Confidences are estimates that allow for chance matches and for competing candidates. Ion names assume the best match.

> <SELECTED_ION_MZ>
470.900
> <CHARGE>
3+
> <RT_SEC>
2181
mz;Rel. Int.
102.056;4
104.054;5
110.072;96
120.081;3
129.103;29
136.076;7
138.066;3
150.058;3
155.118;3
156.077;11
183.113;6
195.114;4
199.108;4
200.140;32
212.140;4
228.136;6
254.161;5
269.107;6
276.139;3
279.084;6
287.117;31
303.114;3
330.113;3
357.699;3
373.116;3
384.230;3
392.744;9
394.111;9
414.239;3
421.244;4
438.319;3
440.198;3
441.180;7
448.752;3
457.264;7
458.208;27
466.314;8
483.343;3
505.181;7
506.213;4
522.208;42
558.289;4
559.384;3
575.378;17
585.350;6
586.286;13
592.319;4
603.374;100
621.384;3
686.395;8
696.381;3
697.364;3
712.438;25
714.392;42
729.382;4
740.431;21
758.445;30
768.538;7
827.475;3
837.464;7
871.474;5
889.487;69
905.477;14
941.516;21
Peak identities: immonium M = 104.054 | immonium H = 110.072 | y(1) = 150.058 | b(2)-CH4SO = 212.140 | y(2)-H2O = 269.107 | b(2) = 276.139 | y(2) = 287.117 | int M(ox)MD = 394.111 | b(4)-CH4SO = 458.208 | int PRVL = 466.314 | b(4)-NH3 = 505.181 | b(4) = 522.208 | int PRVLH = 603.374 | int PRVLHH = 740.431 | y(7) = 889.487
Possible identities: {"KM(ox)MDPRVLHHM": "moderate", "KMM(ox)DPRVLHHM": "very weak"}
Localization is not certain.
From protein: Signal recognition particle subunit SRP54 (SRP54, P61011)

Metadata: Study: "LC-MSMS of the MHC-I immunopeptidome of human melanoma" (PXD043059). The sample comes from Homo sapiens. Experimental condition: extract: MHC class I immunoprecipitated peptides. No protease digestion was performed before the peptides were measured. Tandem mass spectra were obtained on orbitrap.